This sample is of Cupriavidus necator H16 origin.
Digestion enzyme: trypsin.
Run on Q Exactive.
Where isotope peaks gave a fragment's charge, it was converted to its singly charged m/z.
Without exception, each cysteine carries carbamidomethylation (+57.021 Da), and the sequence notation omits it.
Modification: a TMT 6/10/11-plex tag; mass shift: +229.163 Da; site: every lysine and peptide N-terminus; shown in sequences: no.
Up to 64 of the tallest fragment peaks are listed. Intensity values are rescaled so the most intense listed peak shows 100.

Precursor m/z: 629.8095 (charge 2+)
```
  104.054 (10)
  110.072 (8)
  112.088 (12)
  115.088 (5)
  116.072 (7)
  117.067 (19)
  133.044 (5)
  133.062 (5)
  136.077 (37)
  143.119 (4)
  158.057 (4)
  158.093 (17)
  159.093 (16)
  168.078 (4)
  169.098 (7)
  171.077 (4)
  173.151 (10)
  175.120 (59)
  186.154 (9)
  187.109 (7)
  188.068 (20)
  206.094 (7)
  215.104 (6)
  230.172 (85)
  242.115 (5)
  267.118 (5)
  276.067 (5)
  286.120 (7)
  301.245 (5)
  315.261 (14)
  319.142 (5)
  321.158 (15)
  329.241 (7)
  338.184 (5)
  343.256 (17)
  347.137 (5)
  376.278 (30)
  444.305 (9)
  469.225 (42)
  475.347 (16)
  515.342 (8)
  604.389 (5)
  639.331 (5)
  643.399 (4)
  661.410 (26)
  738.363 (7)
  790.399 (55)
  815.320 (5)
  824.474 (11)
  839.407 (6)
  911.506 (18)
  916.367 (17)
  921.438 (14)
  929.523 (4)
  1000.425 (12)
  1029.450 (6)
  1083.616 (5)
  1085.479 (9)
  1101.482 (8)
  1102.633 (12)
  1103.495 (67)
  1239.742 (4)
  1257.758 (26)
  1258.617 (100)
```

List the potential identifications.
LTACDMYR, probability 0.99

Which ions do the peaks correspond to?
prec 1258.62
cleaved tag 230.17
y1 175.12
b5 790.40
y3 469.23
immonium Y 136.08
b1 343.26
y1-17 158.09
y7 916.37
y2-17 321.16
a1 315.26
b6 921.44
immonium R-17 112.09
immonium M 104.05
b2 444.31
b3 515.34
y6 815.32
immonium C(cam) 133.04
y2 338.18

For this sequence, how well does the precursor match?
Calc. m/z 629.8097, error -0.3 ppm.

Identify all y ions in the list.
y1, y2, y3, y6 and y7.

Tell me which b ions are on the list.
b1, b2, b3, b5 and b6.